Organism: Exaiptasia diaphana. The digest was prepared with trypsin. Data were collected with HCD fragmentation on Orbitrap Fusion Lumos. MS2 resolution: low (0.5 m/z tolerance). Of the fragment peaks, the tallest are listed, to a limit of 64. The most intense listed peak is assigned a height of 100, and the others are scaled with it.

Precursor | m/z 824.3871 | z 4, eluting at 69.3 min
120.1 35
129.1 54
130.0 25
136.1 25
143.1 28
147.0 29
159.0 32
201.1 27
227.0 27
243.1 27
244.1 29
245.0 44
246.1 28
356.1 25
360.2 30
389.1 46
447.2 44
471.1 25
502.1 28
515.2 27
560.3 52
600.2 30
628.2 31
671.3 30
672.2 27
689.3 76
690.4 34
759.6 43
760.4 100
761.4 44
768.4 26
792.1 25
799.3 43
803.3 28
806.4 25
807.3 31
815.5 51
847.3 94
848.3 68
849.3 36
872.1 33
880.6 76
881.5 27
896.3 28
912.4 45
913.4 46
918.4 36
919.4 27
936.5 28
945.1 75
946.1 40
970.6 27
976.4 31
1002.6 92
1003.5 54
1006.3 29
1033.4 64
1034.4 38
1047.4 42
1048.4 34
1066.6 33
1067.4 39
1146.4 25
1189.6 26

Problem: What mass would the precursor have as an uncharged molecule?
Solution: Evaluating 4 × (m/z − 1.00728) gives 3293.519 Da.

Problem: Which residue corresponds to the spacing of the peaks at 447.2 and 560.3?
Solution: The gap amounts to 113.1; the matching residue is leucine or isoleucine (L/I) at residue mass 113.1.

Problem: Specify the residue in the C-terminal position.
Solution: Lysine (K)

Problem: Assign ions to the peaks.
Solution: y1 at 147.0, b2 at 243.1, y2 at 246.1, y3 at 360.2, y4 at 447.2, b4 at 471.1, y5 at 560.3, b5 at 600.2, b6 at 671.3, y6 at 689.3, y6 isotope at 690.4, y7 at 760.4, y7 isotope at 761.4, y14++ at 768.4, b7 at 799.3, y8 at 847.3, b15++ at 880.6, b8 at 912.4, y9 at 918.4, y9 isotope at 919.4, b16++ at 945.1, b17++ at 1002.6, y10 at 1033.4, y10 isotope at 1034.4, b18++ at 1067.4

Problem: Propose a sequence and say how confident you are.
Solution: {"KNDLEAQLKEM[Oxidation]SDQLEDEEDASAELSNVK": 0.99}

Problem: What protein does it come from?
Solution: Myosin heavy chain (A0A913XA98), residues 898 to 926; it is shared, with other genes numbering 1.